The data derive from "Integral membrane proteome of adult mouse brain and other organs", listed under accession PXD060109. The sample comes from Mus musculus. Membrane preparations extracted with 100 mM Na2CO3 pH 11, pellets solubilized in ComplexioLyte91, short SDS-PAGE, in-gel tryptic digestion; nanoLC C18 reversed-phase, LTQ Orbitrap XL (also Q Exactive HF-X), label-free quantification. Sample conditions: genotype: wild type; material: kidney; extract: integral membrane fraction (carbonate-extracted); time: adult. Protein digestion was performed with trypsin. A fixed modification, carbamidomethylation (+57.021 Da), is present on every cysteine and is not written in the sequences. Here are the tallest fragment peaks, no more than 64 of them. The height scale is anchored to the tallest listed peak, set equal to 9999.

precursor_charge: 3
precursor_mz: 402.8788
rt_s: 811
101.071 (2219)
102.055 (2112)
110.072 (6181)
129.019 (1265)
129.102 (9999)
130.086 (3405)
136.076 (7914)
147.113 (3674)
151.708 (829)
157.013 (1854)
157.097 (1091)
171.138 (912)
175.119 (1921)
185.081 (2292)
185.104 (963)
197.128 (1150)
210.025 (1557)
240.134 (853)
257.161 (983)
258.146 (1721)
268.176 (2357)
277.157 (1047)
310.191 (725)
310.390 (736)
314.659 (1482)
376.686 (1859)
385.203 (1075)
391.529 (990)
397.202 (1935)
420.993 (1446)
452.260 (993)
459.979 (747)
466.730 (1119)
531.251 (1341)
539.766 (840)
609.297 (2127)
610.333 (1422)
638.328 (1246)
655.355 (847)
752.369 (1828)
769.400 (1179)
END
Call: KRPSEGNYQK
Probability correct: 0.99
Other contenders: none in contention
PTMs: none
Precursor mass error: -0.6 ppm
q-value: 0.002
Protein's organism: Mus musculus
Residues whose order the peaks leave open: R2-E5
Peak assignments: {"imm. Q": 101.07, "imm. E": 102.06, "y1-H2O": 129.10, "y1-NH3": 130.09, "imm. Y": 136.08, "y1": 147.11, "y2-H2O": 257.16, "y2-NH3": 258.15, "b2-NH3": 268.18, "b7-NH3^2": 376.69, "b7^2": 385.20, "p-NH3^3": 397.20, "b4-NH3": 452.26, "b8^2": 466.73, "y9-NH3^2": 531.25, "y9^2": 539.77, "y5": 609.30, "b6-NH3": 638.33, "b6": 655.36, "b7-NH3": 752.37, "b7": 769.40}